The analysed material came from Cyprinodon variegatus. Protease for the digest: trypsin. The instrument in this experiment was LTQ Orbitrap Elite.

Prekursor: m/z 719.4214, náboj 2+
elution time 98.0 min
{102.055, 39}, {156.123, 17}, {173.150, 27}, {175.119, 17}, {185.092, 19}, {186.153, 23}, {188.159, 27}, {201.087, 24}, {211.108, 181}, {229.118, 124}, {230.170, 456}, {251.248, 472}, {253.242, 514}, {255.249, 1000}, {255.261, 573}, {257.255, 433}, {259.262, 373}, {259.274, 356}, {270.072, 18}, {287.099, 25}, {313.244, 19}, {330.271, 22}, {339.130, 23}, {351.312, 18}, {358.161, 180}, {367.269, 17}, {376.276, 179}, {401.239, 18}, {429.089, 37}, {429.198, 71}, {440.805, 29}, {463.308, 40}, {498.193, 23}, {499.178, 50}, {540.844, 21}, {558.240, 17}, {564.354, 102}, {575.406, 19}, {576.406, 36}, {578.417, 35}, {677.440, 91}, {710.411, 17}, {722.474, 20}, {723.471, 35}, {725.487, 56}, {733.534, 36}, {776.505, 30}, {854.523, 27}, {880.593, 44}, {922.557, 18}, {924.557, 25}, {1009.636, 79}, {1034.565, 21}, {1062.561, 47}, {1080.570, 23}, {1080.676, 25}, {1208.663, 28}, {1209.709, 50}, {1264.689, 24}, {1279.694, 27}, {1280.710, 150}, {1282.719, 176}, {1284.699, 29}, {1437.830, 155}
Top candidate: (ac)-SVEAEFK(tmt)K(tmt) (almost certain)
Modifications: acetylation on the N-terminus, a TMT 6/10/11-plex tag on K7 and a TMT 6/10/11-plex tag on K8
Elemental formula: C60[13C]8H110N12[15N]2O19
Precursor error: +0.1 ppm
Bonds covered: 6 of 7
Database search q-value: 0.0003
From protein: Acyl-CoA binding domain containing 7 (A0A3Q2G8T7)
Protein positions: 2-9
Protein's organism: Cyprinodon variegatus
Identified fragments:
a1	102.055
b2-H2O	211.108
b2	229.118
cleaved tag	230.170
b3	358.161
y1	376.276
b4	429.198
y5^2	540.844
b5	558.240
precursor-H2O^2	710.411
y2	733.534
y3	880.593
y4	1009.636
a7	1034.565
b7	1062.561
y5	1080.676
precursor	1437.830